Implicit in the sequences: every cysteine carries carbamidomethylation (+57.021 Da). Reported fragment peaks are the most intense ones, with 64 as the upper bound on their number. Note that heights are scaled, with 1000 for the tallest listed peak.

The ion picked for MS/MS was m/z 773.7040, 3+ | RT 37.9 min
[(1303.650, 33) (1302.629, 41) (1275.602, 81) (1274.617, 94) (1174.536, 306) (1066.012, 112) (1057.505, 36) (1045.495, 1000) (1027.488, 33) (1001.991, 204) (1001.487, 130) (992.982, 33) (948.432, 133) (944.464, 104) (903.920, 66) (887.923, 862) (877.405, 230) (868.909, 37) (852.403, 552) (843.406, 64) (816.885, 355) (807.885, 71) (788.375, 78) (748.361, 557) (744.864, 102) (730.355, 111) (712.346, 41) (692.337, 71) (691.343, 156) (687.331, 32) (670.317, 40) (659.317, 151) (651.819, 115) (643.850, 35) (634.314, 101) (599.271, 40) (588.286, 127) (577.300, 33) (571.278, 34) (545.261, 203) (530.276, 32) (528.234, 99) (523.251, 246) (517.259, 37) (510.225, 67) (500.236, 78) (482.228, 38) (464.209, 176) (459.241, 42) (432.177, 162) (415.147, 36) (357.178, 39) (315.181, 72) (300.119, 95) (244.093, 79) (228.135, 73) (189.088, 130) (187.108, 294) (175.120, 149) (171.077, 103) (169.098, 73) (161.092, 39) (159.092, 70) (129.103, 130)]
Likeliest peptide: STENLAAGSWKEPAEGGGLSSDR
Confidence in the match: firm
Modified residues: none | Elemental formula: C96H151N29O38 | Share of listed intensity explained: 84% | Bonds covered: 19 of 22 | Source protein: Rab11 family-interacting protein 1 (RAB11FIP1, Q6WKZ4) | Residues: 357-379 | Species: Homo sapiens | Neutral mass: 2318.090 Da | Residues whose order the peaks leave open: S1-T2, S20-D22
What each peak is: y1 = 175.120, y4 = 464.209, y5 = 577.300, y6 = 634.314, y7 = 691.343, y8 = 748.361, y9 = 877.405, y10 = 948.432, y11 = 1045.495, y11²⁺ = 523.251, y12 = 1174.536, y13 = 1302.629, y13²⁺ = 651.819, y14²⁺ = 744.864, y15²⁺ = 788.375, y16²⁺ = 816.885, y17²⁺ = 852.403, y18²⁺ = 887.923, y19²⁺ = 944.464, y20²⁺ = 1001.487, y21²⁺ = 1066.012, b2 = 189.088, b4 = 432.177, b5 = 545.261, b7 = 687.331, b12 = 1274.617, b17²⁺ = 843.406, y8-H2O = 730.355, y11-H2O = 1027.488, y16-H2O²⁺ = 807.885, y20-NH3²⁺ = 992.982, y21-NH3²⁺ = 1057.505, b2-H2O = 171.077, b3-H2O = 300.119, b4-NH3 = 415.147, b5-NH3 = 528.234, b6-NH3 = 599.271, b7-NH3 = 670.317, a2 = 161.092, internal-PA = 169.098, internal-NL = 228.135, internal-EN = 244.093, internal-WK = 315.181, internal-ENL = 357.178, Imm-W = 159.092, y20²⁺ M+1 = 1001.991

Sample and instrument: The sample derives from Homo sapiens. The method of fragmentation was HCD.